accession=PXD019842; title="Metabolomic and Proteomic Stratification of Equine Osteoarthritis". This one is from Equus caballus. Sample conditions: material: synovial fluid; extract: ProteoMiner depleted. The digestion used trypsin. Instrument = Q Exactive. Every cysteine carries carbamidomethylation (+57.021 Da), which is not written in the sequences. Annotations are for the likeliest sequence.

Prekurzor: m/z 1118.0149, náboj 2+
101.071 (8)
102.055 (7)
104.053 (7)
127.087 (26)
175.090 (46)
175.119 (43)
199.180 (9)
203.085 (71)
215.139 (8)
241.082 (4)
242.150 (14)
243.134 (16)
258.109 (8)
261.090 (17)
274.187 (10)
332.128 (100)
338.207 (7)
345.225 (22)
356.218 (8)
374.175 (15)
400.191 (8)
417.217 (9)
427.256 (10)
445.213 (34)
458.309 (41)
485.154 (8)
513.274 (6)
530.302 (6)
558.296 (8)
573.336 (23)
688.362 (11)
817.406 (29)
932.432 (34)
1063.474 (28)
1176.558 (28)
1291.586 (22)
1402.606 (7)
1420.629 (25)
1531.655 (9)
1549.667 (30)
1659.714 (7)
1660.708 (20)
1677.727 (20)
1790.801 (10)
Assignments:
175.12  y1+ +R
274.19  y2+ +V
345.23  y3+ +A
458.31  y4+ +I
573.34  y5+ +D
688.36  y6+ +D
817.41  y7+ +E
932.43  y8+ +D
1063.47  y9+ +M
1176.56  y10+ +L
1291.59  y11+ +D
1420.63  y12+ +E
1549.67  y13+ +E
1677.73  y14+ +Q
1790.80  y15+ +L
203.09  b2+ +AM
332.13  b3+ +E
445.21  b4+ +L
558.30  b5+ +L
1402.61  y12-H2O+
1531.66  y13-H2O+
1659.71  y14-H2O+
1660.71  y14-NH3+
175.09  a2+
417.22  a4+
530.30  a5+
215.14  int. EL-CO
242.15  int. LQ
243.13  int. EL
258.11  int. QE
261.09  int. ME
338.21  int. ELL-H2O
356.22  int. ELL
374.18  int. MEL
101.07  Imm-Q
102.06  Imm-E
104.05  Imm-M
First choice: AMELLQEEDLMDEDDIAVR
ID confidence: firm
Not ruled out: none found
Mods: none | Calculated mass: 2234.0083 Da | Error: +3.1 ppm | Intensity explained: 92% | Bonds covered: 17 of 18 | Order not fixed by the main ion series: A1-M2